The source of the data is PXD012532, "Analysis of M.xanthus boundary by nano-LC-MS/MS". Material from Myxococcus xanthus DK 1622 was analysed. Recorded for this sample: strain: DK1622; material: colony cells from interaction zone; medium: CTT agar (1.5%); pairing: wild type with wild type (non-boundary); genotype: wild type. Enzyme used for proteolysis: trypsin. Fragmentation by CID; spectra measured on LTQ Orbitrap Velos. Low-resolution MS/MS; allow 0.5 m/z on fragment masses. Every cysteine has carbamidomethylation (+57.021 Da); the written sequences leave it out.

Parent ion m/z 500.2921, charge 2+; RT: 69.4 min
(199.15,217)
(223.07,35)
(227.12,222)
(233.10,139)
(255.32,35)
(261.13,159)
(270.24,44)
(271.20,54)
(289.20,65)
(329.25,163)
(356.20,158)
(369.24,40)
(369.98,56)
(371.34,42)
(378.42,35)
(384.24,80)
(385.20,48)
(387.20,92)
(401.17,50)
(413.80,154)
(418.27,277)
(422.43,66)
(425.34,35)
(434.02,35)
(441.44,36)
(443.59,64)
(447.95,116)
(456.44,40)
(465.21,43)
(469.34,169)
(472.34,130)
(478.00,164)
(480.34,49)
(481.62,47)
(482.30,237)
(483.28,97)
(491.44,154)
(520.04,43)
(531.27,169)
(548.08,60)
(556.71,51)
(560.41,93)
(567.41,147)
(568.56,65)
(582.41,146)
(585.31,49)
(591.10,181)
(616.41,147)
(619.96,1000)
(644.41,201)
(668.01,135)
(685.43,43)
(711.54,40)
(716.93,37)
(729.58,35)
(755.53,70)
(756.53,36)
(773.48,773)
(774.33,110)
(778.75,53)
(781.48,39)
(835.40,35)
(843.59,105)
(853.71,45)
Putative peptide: LIELLENR (confidence 99%)
Mods: none; Elemental formula: C44H78N12O14; Precursor error: -6.4 ppm; Residues the ladder does not order: N7-R8
Explained peaks: 289.20 [y2]; 418.27 [y3]; 531.27 [y4]; 644.41 [y5]; 773.48 [y6]; 387.20 [y6^2]; 227.12 [b2]; 356.20 [b3]; 469.34 [b4]; 582.41 [b5]; 711.54 [b6]; 271.20 [y2-H2O]; 401.17 [y3-NH3]; 199.15 [a2]; 491.44 [p-H2O^2]; 774.33 [y6 M+1]